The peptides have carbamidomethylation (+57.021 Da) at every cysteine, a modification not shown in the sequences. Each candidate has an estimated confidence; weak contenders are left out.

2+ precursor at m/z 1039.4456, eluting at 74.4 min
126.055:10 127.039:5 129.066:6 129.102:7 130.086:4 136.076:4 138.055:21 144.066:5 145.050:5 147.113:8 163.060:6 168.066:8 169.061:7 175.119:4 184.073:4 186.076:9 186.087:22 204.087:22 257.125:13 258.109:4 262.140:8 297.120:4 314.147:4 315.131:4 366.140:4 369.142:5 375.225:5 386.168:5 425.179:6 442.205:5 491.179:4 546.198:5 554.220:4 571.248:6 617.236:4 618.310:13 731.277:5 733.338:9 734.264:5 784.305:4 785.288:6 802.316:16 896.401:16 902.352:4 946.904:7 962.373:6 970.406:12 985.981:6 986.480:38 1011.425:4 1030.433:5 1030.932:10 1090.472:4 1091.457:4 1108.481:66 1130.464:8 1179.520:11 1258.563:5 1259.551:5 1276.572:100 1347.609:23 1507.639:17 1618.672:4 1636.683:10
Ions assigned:
y1: 147.113
y2: 262.140
y3: 375.225
y5: 618.310
y6: 733.338
y7: 896.401
y8: 1011.425
y9: 1108.481
y10: 1179.520
y11: 1276.572
y12: 1347.609
y13: 1507.639
y14: 1636.683
y17^2+: 946.904
b2: 186.087
b3: 257.125
b4: 314.147
b5: 442.205
b6: 571.248
b7: 731.277
b8: 802.316
b10: 970.406
y1-H2O: 129.102
y1-NH3: 130.086
y9-H2O: 1090.472
y9-NH3: 1091.457
y11-H2O: 1258.563
y11-NH3: 1259.551
y14-H2O: 1618.672
b2-NH3: 169.061
b4-NH3: 297.120
b5-NH3: 425.179
b6-NH3: 554.220
b8-H2O: 784.305
b8-NH3: 785.288
precursor-H2O^2+: 1030.433
precursor-NH3^2+: 1030.932
internal-AG: 129.066
internal-QE: 258.109
internal-GQE: 315.131
internal-AGQE: 386.168
internal-PDYD: 491.179
internal-PDYDNE: 734.264
Y immonium: 136.076
Leading candidate: GQAGQECAPAPDYDNELDK (very strong)
Modifications: only the fixed ones
Molecular formula: C85H128N24O35S
Precursor mass error: +3.5 ppm
Share of listed intensity explained: 73%
Bond coverage: 16 of 18
Neutral mass: 2076.877 Da
Residues the ladder does not order: G1-Q2, N15-E16

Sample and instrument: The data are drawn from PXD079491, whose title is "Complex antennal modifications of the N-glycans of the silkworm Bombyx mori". Species of origin: Bombyx mori. Sample details: extract: HILIC glycopeptide enrichment, trypsin in-solution digest. Digested with trypsin. Note that the data were acquired on Q Exactive HF with HCD fragmentation.